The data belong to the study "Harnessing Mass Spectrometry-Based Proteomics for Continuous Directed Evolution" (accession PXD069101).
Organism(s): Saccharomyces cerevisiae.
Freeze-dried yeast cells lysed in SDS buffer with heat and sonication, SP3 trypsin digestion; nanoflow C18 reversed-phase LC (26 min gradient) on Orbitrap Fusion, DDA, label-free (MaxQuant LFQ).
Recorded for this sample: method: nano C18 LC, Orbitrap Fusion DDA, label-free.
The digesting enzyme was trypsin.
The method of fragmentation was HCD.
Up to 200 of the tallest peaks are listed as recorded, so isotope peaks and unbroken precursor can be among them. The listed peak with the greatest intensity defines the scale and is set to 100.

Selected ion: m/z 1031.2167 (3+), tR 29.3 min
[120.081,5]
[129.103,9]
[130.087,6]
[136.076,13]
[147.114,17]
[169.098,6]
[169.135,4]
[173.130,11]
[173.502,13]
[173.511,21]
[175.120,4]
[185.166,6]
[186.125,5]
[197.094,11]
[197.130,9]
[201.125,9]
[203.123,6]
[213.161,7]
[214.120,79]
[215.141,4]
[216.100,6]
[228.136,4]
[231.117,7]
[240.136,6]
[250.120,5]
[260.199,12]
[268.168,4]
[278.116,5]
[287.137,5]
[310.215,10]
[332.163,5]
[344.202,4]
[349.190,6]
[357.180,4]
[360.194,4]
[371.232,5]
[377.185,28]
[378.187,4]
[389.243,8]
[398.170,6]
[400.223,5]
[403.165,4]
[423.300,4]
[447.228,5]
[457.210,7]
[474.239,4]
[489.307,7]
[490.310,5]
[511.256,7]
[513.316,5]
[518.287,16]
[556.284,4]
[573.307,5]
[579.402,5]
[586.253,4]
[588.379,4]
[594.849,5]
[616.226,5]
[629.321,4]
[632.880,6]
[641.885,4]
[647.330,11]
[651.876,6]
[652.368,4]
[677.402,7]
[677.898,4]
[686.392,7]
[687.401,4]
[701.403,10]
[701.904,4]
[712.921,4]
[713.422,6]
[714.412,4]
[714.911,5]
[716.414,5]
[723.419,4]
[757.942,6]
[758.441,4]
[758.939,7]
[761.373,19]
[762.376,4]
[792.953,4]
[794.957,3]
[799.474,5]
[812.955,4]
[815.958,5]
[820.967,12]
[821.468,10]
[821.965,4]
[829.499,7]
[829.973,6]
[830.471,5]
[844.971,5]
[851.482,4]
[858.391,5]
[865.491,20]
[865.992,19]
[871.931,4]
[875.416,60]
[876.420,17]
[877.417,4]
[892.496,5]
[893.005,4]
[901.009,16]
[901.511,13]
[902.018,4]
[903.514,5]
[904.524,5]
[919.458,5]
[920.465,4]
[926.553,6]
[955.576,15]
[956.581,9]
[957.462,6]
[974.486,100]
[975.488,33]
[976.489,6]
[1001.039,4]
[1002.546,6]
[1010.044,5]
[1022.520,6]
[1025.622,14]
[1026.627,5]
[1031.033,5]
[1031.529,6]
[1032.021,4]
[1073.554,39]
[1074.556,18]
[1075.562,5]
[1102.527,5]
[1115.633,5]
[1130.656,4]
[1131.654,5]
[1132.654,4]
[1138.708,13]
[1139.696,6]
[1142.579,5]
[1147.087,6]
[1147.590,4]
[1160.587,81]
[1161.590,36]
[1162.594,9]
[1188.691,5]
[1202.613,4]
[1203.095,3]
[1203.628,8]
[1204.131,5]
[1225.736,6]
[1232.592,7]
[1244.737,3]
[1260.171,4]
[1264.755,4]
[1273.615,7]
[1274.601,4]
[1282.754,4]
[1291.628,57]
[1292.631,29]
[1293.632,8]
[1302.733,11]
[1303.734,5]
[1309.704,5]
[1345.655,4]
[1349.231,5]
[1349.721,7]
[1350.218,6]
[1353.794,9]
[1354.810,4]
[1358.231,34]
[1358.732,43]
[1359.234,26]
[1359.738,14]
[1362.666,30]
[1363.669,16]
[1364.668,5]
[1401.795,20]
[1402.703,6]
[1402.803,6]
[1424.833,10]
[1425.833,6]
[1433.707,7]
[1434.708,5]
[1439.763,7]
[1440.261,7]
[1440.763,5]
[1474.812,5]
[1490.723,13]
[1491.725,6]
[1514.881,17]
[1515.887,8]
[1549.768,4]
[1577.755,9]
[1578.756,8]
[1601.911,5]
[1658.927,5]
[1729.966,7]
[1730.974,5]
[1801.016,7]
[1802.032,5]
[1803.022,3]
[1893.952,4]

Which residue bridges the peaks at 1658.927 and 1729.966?
The interval measures 71.039 and matches alanine (A), residue mass 71.037.

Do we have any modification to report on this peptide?
None.

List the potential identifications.
VNYPVLIRPSYVLSGAAMSVVNNEEELK - confident

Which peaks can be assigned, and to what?
974.486 -> y8, 1160.587 -> y10, 214.120 -> b2, 875.416 -> y7, 1291.628 -> y11, 1358.732 -> y25^2 13C, 1073.554 -> y9, 1161.590 -> y10 13C, 1358.231 -> y25^2, 975.488 -> y8 13C, 1362.666 -> y12, 1292.631 -> y11 13C, 377.185 -> b3, 1359.234 -> y25^2 13C2, 1401.795 -> b12, 865.491 -> b16^2, 761.373 -> y6, 865.992 -> b16^2 13C, 1074.556 -> y9 13C, 1514.881 -> b13, 147.114 -> y1, 876.420 -> y7 13C, 901.009 -> b17^2, 518.287 -> y4, 1363.669 -> y12 13C, 955.576 -> b8, 1359.738 -> y25^2 13C3, 136.076 -> immonium Y, 1490.723 -> y14, 901.511 -> b17^2 13C, 260.199 -> y2, 820.967 -> b15-H2O^2, 647.330 -> y5, 197.094 -> b2-NH3, 1302.733 -> b11, 173.130 -> int. LS-CO, 310.215 -> int. PVL, 701.403 -> b12^2, 821.468 -> b15-H2O^2 13C, 201.125 -> int. LS, 956.581 -> b8 13C, 1162.594 -> y10 13C2, 1577.755 -> y15, 197.130 -> int. PV, 129.103 -> y1-H2O, 1293.632 -> y11 13C2, 389.243 -> y3, 1578.756 -> y15 13C, 1203.628 -> y22^2, 1515.887 -> b13 13C, 1440.261 -> y26^2 13C, 213.161 -> int. VL, 1433.707 -> y13, 1349.721 -> y25-H2O^2 13C, 1439.763 -> y26^2, 1801.016 -> b17, 1273.615 -> y11-H2O, 686.392 -> b6, 457.210 -> b4-NH3, 1729.966 -> b16, 829.973 -> b15^2, 349.190 -> a3, 185.166 -> int. VL-CO, 1491.725 -> y14 13C, 976.489 -> y8 13C2, 1402.803 -> b12 13C, 957.462 -> y8-NH3, 130.087 -> y1-NH3, 757.942 -> b13^2, 1350.218 -> y25-H2O^2 13C2, 1147.087 -> y21^2, 216.100 -> int. SGA, 371.232 -> y3-H2O, 573.307 -> b5, 799.474 -> b7, 1434.708 -> y13 13C, 1303.734 -> b11 13C, 1601.911 -> b14, 579.402 -> int. PVLIR, 1440.763 -> y26^2 13C2, 1730.974 -> b16 13C, 1010.044 -> b19^2, 186.125 -> a2, 287.137 -> int. SGAA, 858.391 -> y7-NH3, 830.471 -> b15^2 13C, 1364.668 -> y12 13C2, 278.116 -> int. NY, 400.223 -> int. SVVN, 1349.231 -> y25-H2O^2, 1142.579 -> y10-H2O, 1802.032 -> b17 13C, 892.496 -> b17-NH3^2, 1204.131 -> y22^2 13C, 250.120 -> int. NY-CO, 1075.562 -> y9 13C2, 447.228 -> int. PSYV, 1658.927 -> b15, 1309.704 -> y24^2, 1274.601 -> y11-NH3, 474.239 -> b4, 701.904 -> b12^2 13C, 360.194 -> int. YPV, 1147.590 -> y21^2 13C, 423.300 -> int. PVLI, 821.965 -> b15-H2O^2 13C2, 762.376 -> y6 13C, 687.401 -> b6 13C, 378.187 -> b3 13C, 169.135 -> int. PV-CO, 1001.039 -> b19-H2O^2, 902.018 -> b17^2 13C2, 792.953 -> b14-NH3^2, 758.441 -> b13^2 13C, 629.321 -> y5-H2O, 556.284 -> b5-NH3, 1260.171 -> y23^2, 877.417 -> y7 13C2, 893.005 -> b17-NH3^2 13C, 1803.022 -> b17 13C2
Probable co-eluting peptide: MVLNENDLNLDSIVTQLK/2 at m/z 1030.05, with 231.117 -> b2, 344.202 -> b3, 489.307 -> y4, 588.379 -> y5, 903.514 -> y8, 1130.656 -> y10